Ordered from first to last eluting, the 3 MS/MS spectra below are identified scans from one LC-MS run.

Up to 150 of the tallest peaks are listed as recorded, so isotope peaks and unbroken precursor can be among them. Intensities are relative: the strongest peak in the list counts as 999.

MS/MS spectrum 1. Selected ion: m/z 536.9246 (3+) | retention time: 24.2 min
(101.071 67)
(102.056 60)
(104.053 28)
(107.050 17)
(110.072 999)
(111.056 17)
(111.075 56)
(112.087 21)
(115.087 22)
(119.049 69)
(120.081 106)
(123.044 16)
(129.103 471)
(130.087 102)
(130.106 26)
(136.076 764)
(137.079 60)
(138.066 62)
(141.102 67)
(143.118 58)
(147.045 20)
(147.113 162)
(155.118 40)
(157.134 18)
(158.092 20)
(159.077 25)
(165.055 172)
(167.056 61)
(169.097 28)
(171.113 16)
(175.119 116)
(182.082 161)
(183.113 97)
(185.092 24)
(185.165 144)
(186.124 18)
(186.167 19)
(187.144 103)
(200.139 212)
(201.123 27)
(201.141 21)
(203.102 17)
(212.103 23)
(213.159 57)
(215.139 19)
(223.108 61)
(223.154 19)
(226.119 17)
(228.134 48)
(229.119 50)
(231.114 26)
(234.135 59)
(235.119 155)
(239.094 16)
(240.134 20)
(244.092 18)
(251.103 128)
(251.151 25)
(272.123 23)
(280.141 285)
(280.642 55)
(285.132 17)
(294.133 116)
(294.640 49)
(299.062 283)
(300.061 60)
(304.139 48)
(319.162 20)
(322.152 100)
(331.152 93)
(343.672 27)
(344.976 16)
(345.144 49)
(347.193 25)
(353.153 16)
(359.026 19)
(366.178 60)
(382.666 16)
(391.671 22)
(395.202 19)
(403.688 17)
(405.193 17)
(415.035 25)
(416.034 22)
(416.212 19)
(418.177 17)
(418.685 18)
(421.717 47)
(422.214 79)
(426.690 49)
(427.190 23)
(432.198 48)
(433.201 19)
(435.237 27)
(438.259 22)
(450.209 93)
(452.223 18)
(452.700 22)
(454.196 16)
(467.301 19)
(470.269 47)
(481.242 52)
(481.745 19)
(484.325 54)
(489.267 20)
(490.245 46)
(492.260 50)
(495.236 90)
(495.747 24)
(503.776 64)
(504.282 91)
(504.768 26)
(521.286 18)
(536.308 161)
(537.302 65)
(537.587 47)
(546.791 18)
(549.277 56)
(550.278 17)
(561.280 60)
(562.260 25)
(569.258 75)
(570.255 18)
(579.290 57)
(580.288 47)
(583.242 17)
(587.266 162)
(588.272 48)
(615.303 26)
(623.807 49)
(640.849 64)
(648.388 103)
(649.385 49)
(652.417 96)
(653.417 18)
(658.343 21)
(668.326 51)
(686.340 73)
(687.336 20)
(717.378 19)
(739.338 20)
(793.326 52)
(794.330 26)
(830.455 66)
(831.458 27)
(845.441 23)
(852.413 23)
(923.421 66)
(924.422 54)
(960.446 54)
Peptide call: HPNTHVPSHLGSYY
Probability correct: 99%
Monoisotopic mass: 1607.7481 Da | Precursor error: +2.4 ppm | Share of listed intensity explained: 39% | Source protein: Friend leukemia integration 1 transcription factor (FLI1, Q01543) | Measured neutral mass: 1607.752 Da
Fragment assignments: 182.082 [y1]; 345.144 [y2]; 739.338 [y6]; 923.421 [y8]; 235.119 [b2]; 450.209 [b4]; 587.266 [b5]; 294.133 [b5 2+]; 686.340 [b6]; 343.672 [b6 2+]; 331.152 [b3-H2O]; 432.198 [b4-H2O]; 569.258 [b5-H2O]; 285.132 [b5-H2O 2+]; 668.326 [b6-H2O]; 852.413 [b8-H2O]; 495.236 [b9-H2O 2+]; 623.807 [b12-H2O 2+]; 422.214 [a4]; 658.343 [a6]; 304.139 [PSH-H2O internal]; 322.152 [PSH internal]; 395.202 [SHLG internal]; 435.237 [THVP internal]; 452.223 [NTHV internal]; 549.277 [PNTHV internal]; 579.290 [PSHLGS internal]; 110.072 [immonium H]; 136.076 [immonium Y]; 111.075 [immonium H 13C]; 137.079 [immonium Y 13C]; 433.201 [b4-H2O 13C]; 550.278 [PNTHV internal 13C]; 588.272 [b5 13C]; 924.422 [y8 13C]

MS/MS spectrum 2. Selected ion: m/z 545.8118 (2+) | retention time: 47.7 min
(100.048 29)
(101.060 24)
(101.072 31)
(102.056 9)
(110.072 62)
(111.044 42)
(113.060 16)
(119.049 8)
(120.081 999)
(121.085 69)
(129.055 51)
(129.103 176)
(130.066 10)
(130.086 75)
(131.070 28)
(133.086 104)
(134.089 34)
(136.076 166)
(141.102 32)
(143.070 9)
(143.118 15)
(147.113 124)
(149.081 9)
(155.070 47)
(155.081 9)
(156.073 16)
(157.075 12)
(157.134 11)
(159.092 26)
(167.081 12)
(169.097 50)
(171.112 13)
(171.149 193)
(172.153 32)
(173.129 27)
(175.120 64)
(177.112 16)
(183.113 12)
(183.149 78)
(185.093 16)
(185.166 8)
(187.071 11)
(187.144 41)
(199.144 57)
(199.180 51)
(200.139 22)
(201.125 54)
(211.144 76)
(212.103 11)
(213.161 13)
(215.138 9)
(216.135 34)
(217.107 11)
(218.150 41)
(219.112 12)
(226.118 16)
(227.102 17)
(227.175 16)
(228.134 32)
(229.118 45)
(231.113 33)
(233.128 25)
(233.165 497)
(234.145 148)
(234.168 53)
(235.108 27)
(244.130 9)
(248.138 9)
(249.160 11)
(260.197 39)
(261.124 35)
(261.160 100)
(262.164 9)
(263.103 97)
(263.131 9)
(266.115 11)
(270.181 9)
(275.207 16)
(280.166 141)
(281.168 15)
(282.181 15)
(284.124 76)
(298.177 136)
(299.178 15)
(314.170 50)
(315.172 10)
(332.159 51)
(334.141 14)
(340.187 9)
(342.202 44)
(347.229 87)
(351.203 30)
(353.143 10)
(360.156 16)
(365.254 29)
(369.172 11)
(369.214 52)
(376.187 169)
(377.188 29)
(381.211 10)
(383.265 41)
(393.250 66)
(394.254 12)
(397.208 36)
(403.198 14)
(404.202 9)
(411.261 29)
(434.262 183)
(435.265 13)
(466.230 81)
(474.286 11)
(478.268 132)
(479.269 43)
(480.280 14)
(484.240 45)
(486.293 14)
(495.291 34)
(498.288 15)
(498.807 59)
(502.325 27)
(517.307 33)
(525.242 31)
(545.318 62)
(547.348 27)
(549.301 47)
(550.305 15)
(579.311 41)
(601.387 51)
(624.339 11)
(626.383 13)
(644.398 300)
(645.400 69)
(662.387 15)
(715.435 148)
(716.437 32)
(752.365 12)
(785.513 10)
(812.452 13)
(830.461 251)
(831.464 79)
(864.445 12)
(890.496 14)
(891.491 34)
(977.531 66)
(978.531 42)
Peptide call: LFDAPLSISK
Probability correct: 99%
Monoisotopic mass: 1089.6070 Da | Precursor error: +1.9 ppm | Share of listed intensity explained: 61% | Measured neutral mass: 1089.609 Da
Fragment assignments: 147.113 [y1]; 234.145 [y2]; 347.229 [y3]; 434.262 [y4]; 644.398 [y6]; 715.435 [y7]; 830.461 [y8]; 977.531 [y9]; 261.160 [b2]; 376.187 [b3]; 129.103 [y1-H2O]; 130.086 [y1-NH3]; 216.135 [y2-H2O]; 626.383 [y6-H2O]; 812.452 [y8-H2O]; 233.165 [a2]; 141.102 [AP-CO internal]; 169.097 [AP internal]; 173.129 [LS-CO internal]; 183.113 [LS-H2O internal]; 183.149 [PL-CO internal]; 187.071 [DA internal]; 201.125 [LS internal]; 211.144 [PL internal]; 235.108 [FD-CO internal]; 263.103 [FD internal]; 280.166 [PLS-H2O internal]; 282.181 [APL internal]; 284.124 [DAP internal]; 298.177 [PLS internal]; 334.141 [FDA internal]; 369.214 [APLS internal]; 397.208 [DAPL internal]; 411.261 [PLSI internal]; 120.081 [immonium F]; 121.085 [immonium F 13C]; 234.168 [a2 13C]; 262.164 [b2 13C]; 281.168 [PLS-H2O internal 13C]; 299.178 [PLS internal 13C]; 377.188 [b3 13C]; 435.265 [y4 13C]; 645.400 [y6 13C]; 716.437 [y7 13C]; 831.464 [y8 13C]; 978.531 [y9 13C]

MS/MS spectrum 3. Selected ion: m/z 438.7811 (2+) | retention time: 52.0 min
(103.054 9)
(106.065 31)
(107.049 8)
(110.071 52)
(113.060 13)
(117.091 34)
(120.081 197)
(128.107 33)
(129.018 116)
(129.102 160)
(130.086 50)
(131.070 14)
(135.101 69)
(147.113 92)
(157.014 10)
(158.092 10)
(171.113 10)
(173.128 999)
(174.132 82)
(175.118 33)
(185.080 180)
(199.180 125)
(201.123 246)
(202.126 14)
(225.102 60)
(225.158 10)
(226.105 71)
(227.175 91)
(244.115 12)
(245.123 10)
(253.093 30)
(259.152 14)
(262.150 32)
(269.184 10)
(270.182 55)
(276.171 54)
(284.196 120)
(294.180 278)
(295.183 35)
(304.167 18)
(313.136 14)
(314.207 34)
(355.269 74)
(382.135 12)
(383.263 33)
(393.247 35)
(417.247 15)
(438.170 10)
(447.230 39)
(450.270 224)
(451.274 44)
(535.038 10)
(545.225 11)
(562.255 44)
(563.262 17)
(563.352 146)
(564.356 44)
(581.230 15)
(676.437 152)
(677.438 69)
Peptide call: SLLIGVFK
Probability correct: 99%
Monoisotopic mass: 875.5480 Da | Precursor error: -0.4 ppm | Share of listed intensity explained: 76% | Measured neutral mass: 875.548 Da
Fragment assignments: 147.113 [y1]; 294.180 [y2]; 393.247 [y3]; 450.270 [y4]; 563.352 [y5]; 676.437 [y6]; 201.123 [b2]; 314.207 [b3]; 129.102 [y1-H2O]; 130.086 [y1-NH3]; 276.171 [y2-H2O]; 173.128 [a2]; 171.113 [IG internal]; 199.180 [LL-CO internal]; 227.175 [LL internal]; 270.182 [IGV internal]; 284.196 [LIG internal]; 304.167 [GVF internal]; 383.263 [LIGV internal]; 417.247 [IGVF internal]; 120.081 [immonium F]; 174.132 [a2 13C]; 202.126 [b2 13C]; 295.183 [y2 13C]; 451.274 [y4 13C]; 564.356 [y5 13C]; 677.438 [y6 13C]

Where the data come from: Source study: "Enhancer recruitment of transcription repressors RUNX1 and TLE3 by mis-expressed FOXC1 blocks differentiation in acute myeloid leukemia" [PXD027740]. This one is from Homo sapiens. Sample details: strain: Fujioka; material: cultured cells, crosslinked nuclear lysate; clinical group: acute myeloid leukemia; treatment: FOXC1 antibody pull-down; extract: RIME immunoprecipitate. The protein sample was treated with trypsin for digestion. Spectra were acquired by HCD fragmentation; the instrument was Q Exactive.